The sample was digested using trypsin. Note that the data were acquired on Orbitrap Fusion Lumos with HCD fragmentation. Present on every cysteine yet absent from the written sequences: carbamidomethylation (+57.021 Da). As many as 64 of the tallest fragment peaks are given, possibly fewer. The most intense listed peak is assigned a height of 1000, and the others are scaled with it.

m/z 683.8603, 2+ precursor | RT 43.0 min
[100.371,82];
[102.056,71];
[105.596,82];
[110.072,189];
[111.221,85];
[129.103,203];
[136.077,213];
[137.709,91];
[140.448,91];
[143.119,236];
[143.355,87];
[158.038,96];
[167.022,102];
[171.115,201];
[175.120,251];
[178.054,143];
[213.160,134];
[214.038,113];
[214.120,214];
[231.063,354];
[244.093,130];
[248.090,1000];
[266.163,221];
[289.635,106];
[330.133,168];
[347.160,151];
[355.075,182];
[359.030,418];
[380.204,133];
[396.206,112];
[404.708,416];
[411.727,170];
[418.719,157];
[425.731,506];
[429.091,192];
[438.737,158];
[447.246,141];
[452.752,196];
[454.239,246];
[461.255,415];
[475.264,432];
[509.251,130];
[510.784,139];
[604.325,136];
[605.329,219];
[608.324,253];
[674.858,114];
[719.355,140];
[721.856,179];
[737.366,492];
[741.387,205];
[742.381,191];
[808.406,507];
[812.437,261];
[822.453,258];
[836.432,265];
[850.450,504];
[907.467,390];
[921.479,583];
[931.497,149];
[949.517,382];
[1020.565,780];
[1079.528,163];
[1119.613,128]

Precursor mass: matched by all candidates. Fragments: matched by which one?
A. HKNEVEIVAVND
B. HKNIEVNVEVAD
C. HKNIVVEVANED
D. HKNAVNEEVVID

A

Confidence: high, 99%
Peak identities:
248.09,y2
1020.57,b9
425.73,b7^2+
850.45,b7
737.37,b6
475.26,b8^2+
949.52,b8
231.06,y2-17
822.45,a7
608.32,b5
143.12,int. VA-28
266.16,b2
214.12,int. VN
741.39,y7-18
171.12,int. VA
742.38,y7-17
110.07,imm H
330.13,y3-17
347.16,y3
931.50,b8-18
719.36,b6-18
510.78,b9^2+
380.20,b3
509.25,b4
244.09,int. NE
1119.61,b10
674.86,parent-18^2+
102.06,imm E